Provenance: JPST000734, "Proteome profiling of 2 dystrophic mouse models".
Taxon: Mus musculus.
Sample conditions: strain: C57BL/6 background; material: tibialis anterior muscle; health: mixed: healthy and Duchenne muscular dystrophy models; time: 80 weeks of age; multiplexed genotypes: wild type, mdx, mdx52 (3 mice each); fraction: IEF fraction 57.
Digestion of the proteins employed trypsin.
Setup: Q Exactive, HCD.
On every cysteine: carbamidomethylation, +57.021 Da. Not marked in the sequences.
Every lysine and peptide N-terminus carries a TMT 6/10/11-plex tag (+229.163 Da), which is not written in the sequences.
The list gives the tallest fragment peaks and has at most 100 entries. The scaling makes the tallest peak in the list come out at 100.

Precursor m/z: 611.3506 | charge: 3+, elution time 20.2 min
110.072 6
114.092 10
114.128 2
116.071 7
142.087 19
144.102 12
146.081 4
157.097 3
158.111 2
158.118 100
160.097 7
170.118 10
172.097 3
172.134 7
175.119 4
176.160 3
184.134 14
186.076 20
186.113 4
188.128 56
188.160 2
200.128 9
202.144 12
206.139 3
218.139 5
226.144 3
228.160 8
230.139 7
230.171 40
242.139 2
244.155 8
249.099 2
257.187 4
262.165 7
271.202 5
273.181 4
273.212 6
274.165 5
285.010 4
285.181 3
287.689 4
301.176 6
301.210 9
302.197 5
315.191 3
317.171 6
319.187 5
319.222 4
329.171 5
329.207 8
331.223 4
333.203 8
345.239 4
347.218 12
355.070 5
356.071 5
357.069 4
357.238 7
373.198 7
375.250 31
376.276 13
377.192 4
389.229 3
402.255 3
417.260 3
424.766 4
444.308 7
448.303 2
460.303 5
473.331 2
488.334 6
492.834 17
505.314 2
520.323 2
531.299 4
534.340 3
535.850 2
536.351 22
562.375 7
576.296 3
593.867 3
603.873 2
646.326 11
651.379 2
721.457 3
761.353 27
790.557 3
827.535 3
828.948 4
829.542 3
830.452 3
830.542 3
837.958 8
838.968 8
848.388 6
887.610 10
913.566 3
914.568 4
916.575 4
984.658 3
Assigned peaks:
230.171: cleaved tag
273.212: a1
301.210: b1
376.276: y1
402.255: b2
444.308: y4^2+
492.834: y5^2+
531.299: b3
536.351: y6^2+
593.867: y7^2+
646.326: b4
651.379: y8^2+
761.353: b5
790.557: y3
848.388: b6
887.610: y4
984.658: y5
Candidate: ATEDDSPPGKK - confident, 99%
Elemental formula: C71[13C]12H137N16[15N]3O26
Theoretical neutral mass: 1831.0296 Da
Error: +0.2 ppm
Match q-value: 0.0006
Source protein: Poly [ADP-ribose] polymerase 2 (Parp2, O88554)
Organism: Mus musculus
Residues the ladder does not order: G9-K10